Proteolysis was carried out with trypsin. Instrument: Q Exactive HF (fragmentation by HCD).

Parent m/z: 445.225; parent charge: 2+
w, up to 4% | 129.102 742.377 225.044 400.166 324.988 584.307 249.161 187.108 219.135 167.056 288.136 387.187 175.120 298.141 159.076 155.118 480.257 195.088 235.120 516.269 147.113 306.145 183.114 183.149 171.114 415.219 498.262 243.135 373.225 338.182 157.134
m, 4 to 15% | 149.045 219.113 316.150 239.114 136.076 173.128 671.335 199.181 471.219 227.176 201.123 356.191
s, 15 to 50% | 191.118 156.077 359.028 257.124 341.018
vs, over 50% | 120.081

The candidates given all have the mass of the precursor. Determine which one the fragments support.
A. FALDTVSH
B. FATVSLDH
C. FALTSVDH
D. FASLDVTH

D, namely FASLDVTH.

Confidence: very strong, 99%
Peak identities:
120.081 → immonium F
156.077 → y1
159.076 → int(AS)
173.128 → int(SL-CO)
183.114 → int(SL-H2O)
191.118 → a2
201.123 → int(SL)
219.113 → b2
239.114 → y2-H2O
257.124 → y2
288.136 → b3-H2O
298.141 → int(SLD-H2O)
306.145 → b3
316.150 → int(SLD)
338.182 → y3-H2O
356.191 → y3
387.187 → int(ASLD)
415.219 → int(SLDV)
471.219 → y4
584.307 → y5
671.335 → y6
742.377 → y7